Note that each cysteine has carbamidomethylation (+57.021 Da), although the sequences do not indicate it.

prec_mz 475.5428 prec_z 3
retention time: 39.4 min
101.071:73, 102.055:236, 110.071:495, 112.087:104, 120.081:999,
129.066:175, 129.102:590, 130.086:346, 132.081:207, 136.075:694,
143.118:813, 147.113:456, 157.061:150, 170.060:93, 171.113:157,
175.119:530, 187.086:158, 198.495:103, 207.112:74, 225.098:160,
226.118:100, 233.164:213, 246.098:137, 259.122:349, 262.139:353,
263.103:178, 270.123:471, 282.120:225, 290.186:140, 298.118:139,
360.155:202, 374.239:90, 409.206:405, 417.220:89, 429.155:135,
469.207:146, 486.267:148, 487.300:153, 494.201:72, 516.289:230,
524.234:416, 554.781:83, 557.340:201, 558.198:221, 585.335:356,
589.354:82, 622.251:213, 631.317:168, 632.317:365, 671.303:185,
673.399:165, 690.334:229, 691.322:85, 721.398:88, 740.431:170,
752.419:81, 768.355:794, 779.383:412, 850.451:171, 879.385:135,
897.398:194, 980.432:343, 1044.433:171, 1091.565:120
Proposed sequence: VGSHM[Oxidation]EPFDFDK
Match confidence: 0.99
Runners-up: -
PTMs: oxidation on M5 | Monoisotopic mass: 1423.6078 Da | Explained intensity: 44% | Cleavages seen: 8 of 11 | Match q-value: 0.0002 | Residues the ladder does not order: V1-H4
Marked peaks:
* 147.113 = y1
* 262.139 = y2
* 409.206 = y3
* 524.234 = y4
* 671.303 = y5
* 768.355 = y6
* 897.398 = y7
* 1044.433 = y8
* 130.086 = y1-NH3
* 879.385 = y7-H2O
* 980.432 = y8-CH4SO
* 226.118 = b3-H2O
* 129.102 = a2
* 282.120 = int(GSH)
* 360.155 = int(PFD)
* 429.155 = int(GSHM[Oxidation])
* 622.251 = int(PFDFD)
* 102.055 = immonium E
* 110.071 = immonium H
* 120.081 = immonium F

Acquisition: Sample from Schistosoma mansoni. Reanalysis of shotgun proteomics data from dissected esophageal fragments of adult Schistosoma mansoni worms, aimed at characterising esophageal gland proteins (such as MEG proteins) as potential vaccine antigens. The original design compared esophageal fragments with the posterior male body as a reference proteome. Sample conditions: material: esophageal fragment of adult worm; time: adult, 45 days after mouse infection. Protein cleavage by trypsin. Data were collected on Q Exactive HF.